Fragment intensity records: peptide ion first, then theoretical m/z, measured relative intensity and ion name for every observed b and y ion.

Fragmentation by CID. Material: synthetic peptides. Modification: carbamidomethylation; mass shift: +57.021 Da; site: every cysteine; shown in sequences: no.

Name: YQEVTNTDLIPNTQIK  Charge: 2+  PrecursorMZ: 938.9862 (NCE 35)
292.129 1 b2
388.255 1 y3
421.172 2 b3
489.303 1 y4
520.240 2 b4
521.301 1 y9++
571.824 1 y10++
603.346 2 y5
621.288 1 b5
700.399 100 y6
728.904 1 y13++
735.331 1 b6
793.425 1 y14++
813.483 10 y7
836.378 2 b7
857.455 1 y15++
926.567 3 y8
951.405 1 b8
1041.594 5 y9
1064.490 5 b9
1142.642 7 y10
1177.573 37 b10
1256.684 4 y11
1357.732 7 y12
1388.669 1 b12
1456.801 2 y13
1489.717 1 b13
1585.843 2 y14
1617.776 1 b14
1713.902 1 y15
1730.859 1 b15

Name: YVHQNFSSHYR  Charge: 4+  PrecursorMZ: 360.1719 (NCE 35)
159.085 1 y3+++
169.595 1 y2++
175.119 2 y1
188.096 1 y4+++
217.107 1 y5+++
238.124 4 y3++
263.139 3 b2
264.632 2 b4++
266.129 2 y6+++
281.640 6 y4++
321.653 1 b5++
325.156 20 y5++
338.182 6 y2
346.830 7 y8+++
367.502 1 b9+++
392.516 73 y9+++
395.188 1 b6++
398.690 14 y6++
400.198 6 b3
425.539 100 y10+++
455.712 5 y7++
475.241 5 y3
482.220 1 b8++
519.741 5 y8++
528.257 1 b4
550.749 1 b9++
562.273 3 y4
588.271 1 y9++
632.281 1 b10++
637.805 1 y10++
642.299 1 b5
649.305 2 y5
789.368 1 b6
796.374 1 y6
876.400 1 b7
910.417 1 y7

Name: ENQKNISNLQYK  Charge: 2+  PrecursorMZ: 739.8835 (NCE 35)
244.093 1 b2
310.176 17 y2
372.151 6 b3
438.235 14 y3
490.264 1 y8++
500.246 4 b4
521.270 2 b9++
551.319 15 y4
554.311 7 y9++
585.299 4 b10++
614.289 11 b5
618.341 6 y10++
665.362 21 y5
666.831 11 b11++
675.362 38 y11++
727.373 13 b6
752.394 67 y6
814.405 2 b7
865.478 44 y7
928.448 9 b8
979.521 100 y8
1041.532 7 b9
1107.616 25 y9
1169.591 8 b10
1235.674 2 y10
1332.654 6 b11

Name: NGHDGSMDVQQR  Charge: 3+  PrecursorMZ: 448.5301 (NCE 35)
152.092 1 y2++
155.069 1 b3++
175.119 4 y1
212.582 1 b4++
216.122 6 y3++
241.093 1 b5++
265.656 14 y4++
284.609 1 b6++
303.178 30 y2
309.131 1 b3
323.169 18 y5++
350.129 13 b7++
388.690 11 y6++
407.643 60 b8++
424.158 1 b4
431.236 100 y3
432.206 19 y7++
457.177 20 b9++
460.716 1 y8++
481.179 1 b5
518.230 1 y9++
521.206 25 b10++
530.305 21 y4
568.211 10 b6
585.236 9 b11++
615.270 2 y11++
645.331 29 y5
699.252 13 b7
776.372 1 y6
814.278 26 b8
913.347 3 b9
1035.452 1 y9

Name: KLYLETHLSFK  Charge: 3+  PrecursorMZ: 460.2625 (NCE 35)
147.113 3 y1
147.594 3 y2++
191.110 1 y3++
203.128 1 b3++
242.186 2 b2
247.652 1 y4++
259.670 1 b4++
294.181 4 y2
316.182 18 y5++
324.192 1 b5++
366.706 81 y6++
374.716 1 b6++
381.213 16 y3
405.250 2 b3
431.227 2 y7++
443.245 12 b7++
494.297 31 y4
499.787 4 b8++
518.334 3 b4
543.303 9 b9++
569.301 100 y9++
616.837 9 b10++
631.356 14 y5
647.376 17 b5
732.404 12 y6
748.424 3 b6
861.446 16 y7
885.483 2 b7
974.531 12 y8
998.567 1 b8
1085.599 1 b9
1137.594 1 y9

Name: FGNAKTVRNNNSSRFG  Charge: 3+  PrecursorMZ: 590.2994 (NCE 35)
205.097 4 b2
223.108 3 y2
277.140 1 y5++
310.164 1 b6++
319.140 14 b3
334.162 1 y6++
379.209 7 y3
390.177 11 b4
391.183 3 y7++
437.748 7 b8++
448.204 3 y8++
466.241 8 y4
494.770 9 b9++
518.272 15 b5
526.255 20 y9++
553.273 33 y5
575.789 25 y10++
608.813 7 b11++
619.320 5 b6
626.313 74 y11++
652.329 3 b12++
667.316 6 y6
690.361 100 y12++
718.388 4 b7
725.879 63 y13++
773.895 3 b14++
781.359 4 y7
782.901 34 y14++
811.411 27 y15++
847.430 3 b15++
874.489 1 b8
895.402 7 y8
988.532 1 b9
1051.503 1 y9

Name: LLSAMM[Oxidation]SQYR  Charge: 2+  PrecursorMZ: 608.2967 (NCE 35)
175.119 2 y1
227.175 14 b2
314.207 7 b3
338.182 14 y2
350.658 1 y5++
385.245 4 b4
416.178 8 y6++
451.697 3 y7++
466.241 6 y3
495.213 61 y8++
516.285 7 b5
551.755 11 y9++
553.273 21 y4
663.320 7 b6
700.308 27 y5
750.352 2 b7
831.349 31 y6
878.411 9 b8
902.386 20 y7
989.418 100 y8
1041.474 5 b9
1102.502 1 y9

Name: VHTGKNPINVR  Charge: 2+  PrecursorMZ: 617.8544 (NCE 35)
175.119 1 y1
237.135 50 b2
262.153 1 b5++
274.187 2 y2
299.687 1 y5++
319.174 1 b6++
338.182 15 b3
388.230 6 y3
395.204 4 b4
420.756 2 y7++
424.243 2 b8++
481.264 1 b9++
499.791 31 y9++
501.314 4 y4
523.299 20 b5
530.799 2 b10++
568.320 27 y10++
598.367 43 y5
637.342 7 b6
712.410 54 y6
734.394 1 b7
840.505 10 y7
847.478 4 b8
897.526 51 y8
961.521 3 b9
998.574 100 y9
1060.590 7 b10

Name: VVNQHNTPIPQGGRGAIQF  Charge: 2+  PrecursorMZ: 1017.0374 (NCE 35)
294.145 1 y2
313.187 1 b3
407.229 1 y3
441.246 1 b4
467.249 1 y9++
478.266 1 y4
502.270 1 b9++
535.287 1 y5
572.317 1 y11++
578.305 10 b5
614.825 1 b11++
620.844 1 y12++
643.336 1 b12++
671.367 1 y13++
671.847 1 b13++
691.389 2 y6
692.347 14 b6
728.389 1 y14++
748.410 6 y7
778.408 2 b15++
793.395 22 b7
796.918 11 y15++
805.432 22 y8
813.927 10 b16++
870.469 33 b17++
890.448 3 b8
917.969 11 y17++
933.490 2 y9
934.498 30 b18++
967.503 3 y18++
1003.532 28 b9
1030.543 100 y10
1100.585 1 b10
1143.627 2 y11
1228.643 8 b11
1240.680 56 y12
1285.665 3 b12
1341.727 21 y13
1342.686 10 b13
1455.770 19 y14
1498.787 2 b14
1555.809 1 b15
1592.829 6 y15
1626.846 1 b16
1720.888 1 y16
1739.930 1 b17
1834.931 1 y17

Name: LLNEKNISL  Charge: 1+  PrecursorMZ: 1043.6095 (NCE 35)
341.218 2 b3
470.261 9 b4
574.356 6 y5
598.356 11 b5
703.398 3 y6
712.399 23 b6
817.441 8 y7
825.483 100 b7
912.515 32 b8
930.525 1 y8

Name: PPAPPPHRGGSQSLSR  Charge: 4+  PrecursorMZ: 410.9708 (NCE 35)
175.119 4 y1
188.121 1 y3++
195.113 3 b2
231.637 3 y4++
262.151 35 y2
266.150 10 b3
284.161 5 b8+++
295.666 2 y5++
303.168 6 b9+++
322.175 4 b10+++
339.182 5 y6++
347.687 8 b7++
351.186 16 b11+++
363.203 61 b4
367.693 11 y7++
375.235 46 y3
393.872 77 b12+++
396.204 26 y8++
422.883 23 b13+++
425.738 4 b8++
426.894 9 y12+++
454.248 19 b9++
459.244 100 y13+++
460.255 25 b5
460.577 25 b14+++
462.267 62 y4
474.254 21 y9++
482.759 18 b10++
482.924 18 y14+++
515.274 71 y15+++
526.275 16 b11++
542.784 51 y10++
557.308 5 b6
590.305 33 b12++
590.326 33 y5
591.310 53 y11++
633.821 25 b13++
639.837 16 y12++
677.358 1 y6
688.363 23 y13++
690.363 1 b14++
694.367 2 b7
723.882 2 y14++
733.879 1 b15++
734.379 1 y7
772.408 1 y15++
791.401 1 y8
1051.543 1 b11

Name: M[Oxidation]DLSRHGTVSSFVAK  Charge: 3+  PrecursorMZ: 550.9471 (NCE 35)
218.150 12 y2
232.647 1 y4++
263.070 18 b2
276.163 5 y5++
310.147 4 b5++
317.218 5 y3
369.213 5 y7++
376.154 20 b3
378.677 16 b6++
407.187 21 b7++
419.737 3 y8++
448.248 3 y9++
457.711 39 b8++
516.777 46 y10++
594.828 15 y11++
619.287 29 b5
638.344 100 y12++
638.351 100 y6
667.812 26 b12++
694.886 89 y13++
717.346 42 b13++
737.419 32 y7
752.399 59 y14++
752.864 59 b14++
756.346 13 b6
813.367 3 b7
838.467 11 y8
895.488 22 y9
914.415 1 b8
1013.483 1 b9
1032.547 6 y10
1100.515 1 b10
1187.547 1 b11
1188.648 1 y11
1388.765 1 y13

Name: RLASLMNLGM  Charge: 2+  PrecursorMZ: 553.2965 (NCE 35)
207.080 36 y2
270.192 4 b2
271.176 1 b5++
320.164 15 y3
336.697 2 b6++
341.230 11 b3
393.718 12 b7++
428.262 13 b4
434.207 23 y4
450.260 57 b8++
478.771 76 b9++
541.346 24 b5
565.247 12 y5
672.386 35 b6
678.331 5 y6
765.363 8 y7
786.429 51 b7
836.400 2 y8
899.513 100 b8
949.485 1 y9
956.535 45 b9

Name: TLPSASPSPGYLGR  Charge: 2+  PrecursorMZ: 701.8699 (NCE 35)
215.139 1 b2
232.140 1 y2
312.192 1 b3
345.224 1 y3
399.224 1 b4
470.261 2 b5
508.288 1 y4
557.293 3 b6
565.309 1 y5
594.804 100 y12++
651.346 1 y13++
654.346 1 b7
662.362 3 y6
741.378 1 b8
749.394 1 y7
838.430 1 b9
846.447 9 y8
895.452 1 b10
933.479 7 y9
1004.516 1 y10
1058.515 1 b11
1091.548 1 y11
1171.599 1 b12
1188.601 3 y12
1228.621 1 b13